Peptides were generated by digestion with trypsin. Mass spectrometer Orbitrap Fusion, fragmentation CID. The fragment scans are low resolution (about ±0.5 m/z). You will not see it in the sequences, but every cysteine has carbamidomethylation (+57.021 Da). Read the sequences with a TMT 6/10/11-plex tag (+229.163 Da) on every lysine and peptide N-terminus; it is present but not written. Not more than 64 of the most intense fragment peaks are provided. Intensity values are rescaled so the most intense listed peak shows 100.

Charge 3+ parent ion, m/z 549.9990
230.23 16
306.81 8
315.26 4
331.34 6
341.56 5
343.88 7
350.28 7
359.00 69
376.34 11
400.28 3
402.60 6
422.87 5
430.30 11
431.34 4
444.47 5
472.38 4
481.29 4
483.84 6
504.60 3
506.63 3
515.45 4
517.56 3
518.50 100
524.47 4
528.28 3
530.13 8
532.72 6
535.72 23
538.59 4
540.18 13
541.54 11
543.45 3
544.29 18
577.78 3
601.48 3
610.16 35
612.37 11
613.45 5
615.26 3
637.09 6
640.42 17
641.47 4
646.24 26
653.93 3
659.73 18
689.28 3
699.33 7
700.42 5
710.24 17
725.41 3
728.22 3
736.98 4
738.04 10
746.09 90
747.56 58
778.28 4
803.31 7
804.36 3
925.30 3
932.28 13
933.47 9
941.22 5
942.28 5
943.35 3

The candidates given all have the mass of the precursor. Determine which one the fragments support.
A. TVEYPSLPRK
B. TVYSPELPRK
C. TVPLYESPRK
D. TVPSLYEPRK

C, namely TVPLYESPRK. Matched ions (b and y): 8 for A, 9 for B, 14 for C and 9 for D.

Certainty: near certain, 99%
Peak labels: y4^2+ = 359.00, y8^2+ = 610.16, y9^2+ = 659.73, precursor-H2O^3+ = 544.29, b4 = 640.42, y1 = 376.34, b2 = 430.30, y3-NH3 or a4 = 612.37, b4 M+1 = 641.47, b2 M+1 = 431.34